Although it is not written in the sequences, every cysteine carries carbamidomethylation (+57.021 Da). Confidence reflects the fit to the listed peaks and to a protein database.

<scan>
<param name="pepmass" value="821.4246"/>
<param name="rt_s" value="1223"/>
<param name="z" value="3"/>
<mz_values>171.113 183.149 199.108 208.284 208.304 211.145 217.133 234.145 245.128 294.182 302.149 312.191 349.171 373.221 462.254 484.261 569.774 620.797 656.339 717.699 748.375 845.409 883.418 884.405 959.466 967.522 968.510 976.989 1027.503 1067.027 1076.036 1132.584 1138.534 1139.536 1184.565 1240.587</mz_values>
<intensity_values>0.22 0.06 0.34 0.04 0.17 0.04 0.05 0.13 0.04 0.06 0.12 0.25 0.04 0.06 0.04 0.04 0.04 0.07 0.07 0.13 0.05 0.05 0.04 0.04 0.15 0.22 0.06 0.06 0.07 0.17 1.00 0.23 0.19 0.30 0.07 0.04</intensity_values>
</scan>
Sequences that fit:
#1 TPLPTLNERDTEQPTLGHLDSK (0.90)
Mods: none; Error: +2.9 ppm; Share of listed intensity explained: 65%; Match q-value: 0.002; Taxon: Homo sapiens; Measured neutral mass: 2461.252 Da; Residues the ladder does not order: T1-P2, L6-Q13, P14-L16, G17-H18, S21-K22
What each peak is: 171.113 is a2; 183.149 is internal PL-CO; 199.108 is b2; 211.145 is internal PL; 234.145 is y2; 294.182 is b3-H2O; 312.191 is b3; 349.171 is y3; 462.254 is y4; 484.261 is y9++; 656.339 is y6; 748.375 is b13++; 967.522 is y9; 976.989 is y17++; 1027.503 is y18++; 1067.027 is y19-H2O++; 1076.036 is y19++; 1132.584 is y20++

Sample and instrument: Organism of origin: Homo sapiens. The study tests whether the acetyltransferase CBP acetylates the tau kinase MARK2 and how this changes MARK2 phosphorylation. Catalytically inactive MARK2 (K82R) was expressed in 293A cells alone or together with wild-type CBP, immunopurified, gel-excised and mapped for acetylation and phosphorylation sites by LC-MS/MS. Proteins were proteolysed with trypsin. Recorded with HCD fragmentation (instrument: Q Exactive HF).